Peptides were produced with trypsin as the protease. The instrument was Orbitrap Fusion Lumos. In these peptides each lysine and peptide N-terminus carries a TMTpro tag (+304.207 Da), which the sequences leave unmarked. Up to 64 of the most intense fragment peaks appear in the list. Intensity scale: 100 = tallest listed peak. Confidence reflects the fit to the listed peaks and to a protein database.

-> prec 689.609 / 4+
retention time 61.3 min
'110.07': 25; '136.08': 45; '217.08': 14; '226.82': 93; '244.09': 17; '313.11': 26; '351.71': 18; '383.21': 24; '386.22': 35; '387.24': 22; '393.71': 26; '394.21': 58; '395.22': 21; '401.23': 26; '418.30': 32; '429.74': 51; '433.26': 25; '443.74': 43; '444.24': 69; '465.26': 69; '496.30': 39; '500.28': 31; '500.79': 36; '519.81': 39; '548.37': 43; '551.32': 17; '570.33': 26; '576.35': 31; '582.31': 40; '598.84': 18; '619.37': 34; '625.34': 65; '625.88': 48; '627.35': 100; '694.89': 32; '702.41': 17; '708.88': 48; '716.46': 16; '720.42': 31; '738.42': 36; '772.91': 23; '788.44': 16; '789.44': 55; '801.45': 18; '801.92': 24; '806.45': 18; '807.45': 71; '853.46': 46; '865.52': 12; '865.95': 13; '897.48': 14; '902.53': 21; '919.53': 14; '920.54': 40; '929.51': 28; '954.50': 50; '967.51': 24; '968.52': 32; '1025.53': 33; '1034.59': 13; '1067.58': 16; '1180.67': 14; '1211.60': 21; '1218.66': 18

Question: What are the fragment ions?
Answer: {"b9++": 627.35, "b5++": 465.26, "y5": 625.34, "y8": 954.50, "b10++": 708.88, "y7": 853.46, "immonium Y": 136.08, "y4": 496.30, "y6": 738.42, "y9": 1025.53, "y6-H2O": 720.42, "b5": 929.51, "b4++": 401.23, "b7++": 570.33, "immonium H": 110.07, "y3": 383.21, "b11++": 772.91, "y11": 1211.60, "b4": 801.45, "b8++": 598.84, "b2": 551.32, "b13++": 865.95, "b5-CH4SO": 865.52}

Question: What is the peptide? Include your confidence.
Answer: VM(ox)IHQPLGGYQGQ(deam)ATDIEIHAR
Confidence in the match: good, 90%